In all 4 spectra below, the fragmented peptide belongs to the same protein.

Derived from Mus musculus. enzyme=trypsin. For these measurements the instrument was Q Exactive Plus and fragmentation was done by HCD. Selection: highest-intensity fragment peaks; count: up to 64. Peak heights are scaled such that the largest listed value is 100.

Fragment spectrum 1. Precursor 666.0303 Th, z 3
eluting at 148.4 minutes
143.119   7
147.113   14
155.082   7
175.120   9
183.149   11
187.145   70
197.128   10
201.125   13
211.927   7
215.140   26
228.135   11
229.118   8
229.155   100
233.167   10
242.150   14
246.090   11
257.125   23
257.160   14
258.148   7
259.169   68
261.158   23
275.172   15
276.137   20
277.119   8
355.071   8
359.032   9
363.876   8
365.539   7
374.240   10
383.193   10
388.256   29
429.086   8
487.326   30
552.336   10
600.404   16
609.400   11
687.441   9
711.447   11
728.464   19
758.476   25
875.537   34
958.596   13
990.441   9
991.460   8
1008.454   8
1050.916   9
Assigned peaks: y1 = 147.113; a2 = 187.145; b2-18 = 197.128; b2 = 215.140; y2-18 = 257.160; y2-17 = 258.148; y2 = 275.172; y3 = 388.256; y4 = 487.326; y5 = 600.404; y6-17 = 711.447; y6 = 728.464; y7 = 875.537; b9-18 = 990.441; b9 = 1008.454
Putative peptide: TLTSAEFEEIFQIVLQK
Probability correct: 0.99
Likely co-fragmented peptide: GAQLAAENLGISLASLLLNK (3+, m/z 666.06): b3 = 257.125; y2 = 261.158; y3 = 374.240; y6 = 687.441; y7 = 758.476; y9 = 958.596

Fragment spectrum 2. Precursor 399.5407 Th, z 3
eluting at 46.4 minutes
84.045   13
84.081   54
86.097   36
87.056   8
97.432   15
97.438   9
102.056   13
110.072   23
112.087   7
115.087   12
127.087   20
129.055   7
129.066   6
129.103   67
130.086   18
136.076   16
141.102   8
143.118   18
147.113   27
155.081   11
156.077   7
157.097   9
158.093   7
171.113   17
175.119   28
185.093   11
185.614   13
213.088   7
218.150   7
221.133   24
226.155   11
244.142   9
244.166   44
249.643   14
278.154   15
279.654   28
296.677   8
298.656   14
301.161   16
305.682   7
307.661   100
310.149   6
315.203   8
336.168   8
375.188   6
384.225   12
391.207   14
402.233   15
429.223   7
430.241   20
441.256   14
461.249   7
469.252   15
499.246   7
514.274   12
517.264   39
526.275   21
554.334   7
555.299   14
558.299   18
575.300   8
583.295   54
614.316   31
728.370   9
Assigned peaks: immonium K-17 = 84.081; immonium R-17 = 112.087; y1-18 = 129.103; y1-17 = 130.086; y1 = 147.113; y2-18 = 226.155; b2 = 244.142; y2 = 244.166; y6-18(2+) = 298.656; b3 = 301.161; y6(2+) = 307.661; y7(2+) = 336.168; y4-18 = 384.225; y4 = 402.233; a5 = 441.256; b5 = 469.252; y5-18 = 499.246; y5 = 517.264; b6 = 526.275; y12(2+) = 555.299; b7 = 583.295; y6 = 614.316; y8 = 728.370
Putative peptide: SRGPAGGPDGTPK
Probability correct: 0.99

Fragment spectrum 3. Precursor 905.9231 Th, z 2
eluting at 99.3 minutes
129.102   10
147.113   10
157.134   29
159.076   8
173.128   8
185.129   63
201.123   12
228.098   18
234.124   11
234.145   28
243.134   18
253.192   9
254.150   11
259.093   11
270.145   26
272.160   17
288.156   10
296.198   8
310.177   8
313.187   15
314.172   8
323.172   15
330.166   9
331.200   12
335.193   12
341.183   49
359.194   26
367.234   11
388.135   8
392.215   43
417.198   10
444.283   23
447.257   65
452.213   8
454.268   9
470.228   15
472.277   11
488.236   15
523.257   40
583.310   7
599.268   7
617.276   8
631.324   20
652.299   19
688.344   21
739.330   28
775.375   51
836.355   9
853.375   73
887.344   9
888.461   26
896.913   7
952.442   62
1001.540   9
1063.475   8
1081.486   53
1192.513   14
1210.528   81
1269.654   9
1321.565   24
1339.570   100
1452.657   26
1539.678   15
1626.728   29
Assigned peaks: y1-18 = 129.102; y1 = 147.113; a2 = 157.134; internal AS = 159.076; internal SL-28 = 173.128; b2 = 185.129; internal SL = 201.123; y2 = 234.145; internal LE = 243.134; b3-18 = 254.150; internal EE = 259.093; internal SSL-18 = 270.145; b3 = 272.160; internal SSL = 288.156; internal SLE = 330.166; a4 = 331.200; y3 = 335.193; b4-18 = 341.183; b4 = 359.194; internal EEE = 388.135; y4 = 392.215; internal SSLE = 417.198; a5 = 444.283; b5-18 = 454.268; b5 = 472.277; y5 = 523.257; b6-18 = 583.310; y6 = 652.299; y7 = 739.330; y8-17 = 836.355; y8 = 853.375; precursor-18(2+) = 896.913; y9 = 952.442; y10-18 = 1063.475; y10 = 1081.486; y11-18 = 1192.513; y11 = 1210.528; y12-18 = 1321.565; y12 = 1339.570; y13 = 1452.657; y14 = 1539.678; y15 = 1626.728
Putative peptide: IASSLEEEVNSEMGTSK
Probability correct: 0.99

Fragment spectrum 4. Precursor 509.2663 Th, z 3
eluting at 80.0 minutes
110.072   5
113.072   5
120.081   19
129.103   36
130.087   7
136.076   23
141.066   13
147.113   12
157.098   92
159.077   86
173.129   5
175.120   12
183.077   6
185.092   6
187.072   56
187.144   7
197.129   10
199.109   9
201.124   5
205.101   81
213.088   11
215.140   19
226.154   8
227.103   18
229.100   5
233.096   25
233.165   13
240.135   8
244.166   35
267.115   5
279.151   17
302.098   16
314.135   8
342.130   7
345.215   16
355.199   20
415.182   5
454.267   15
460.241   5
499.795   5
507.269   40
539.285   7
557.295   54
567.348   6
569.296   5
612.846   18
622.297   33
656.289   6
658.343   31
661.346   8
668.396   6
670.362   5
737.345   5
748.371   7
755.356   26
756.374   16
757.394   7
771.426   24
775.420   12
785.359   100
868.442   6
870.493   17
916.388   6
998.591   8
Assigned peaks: y1-18 = 129.103; y1-17 = 130.087; y1 = 147.113; a2 = 159.077; b2 = 187.072; y2-18 = 226.154; y2 = 244.166; y5(2+) = 279.151; b3 = 302.098; internal TPD = 314.135; internal DPE = 342.130; y3 = 345.215; internal PEK = 355.199; internal TPDT = 415.182; internal PEKV = 454.267; y4 = 460.241; y9(2+) = 499.795; y5-18 = 539.285; y5 = 557.295; internal PEKVI = 567.348; y11(2+) = 612.846; b6 = 656.289; y6 = 658.343; internal PEKVIT = 668.396; y12(2+) = 670.362; b7-18 = 737.345; b7 = 755.356; y7 = 771.426; b8 = 868.442; y8 = 870.493; y9 = 998.591
Putative peptide: DADPEKVITPDTPK
Probability correct: 0.99

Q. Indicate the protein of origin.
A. Zinc finger CW-type PWWP domain protein 1 (Zcwpw1, Q6IR42).

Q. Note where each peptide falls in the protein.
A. TLTSAEFEEIFQIVLQK (94-110), DADPEKVITPDTPK (145-158), IASSLEEEVNSEMGTSK (159-175), SRGPAGGPDGTPK (480-492).

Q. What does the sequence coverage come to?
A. 61/630 residues (10%).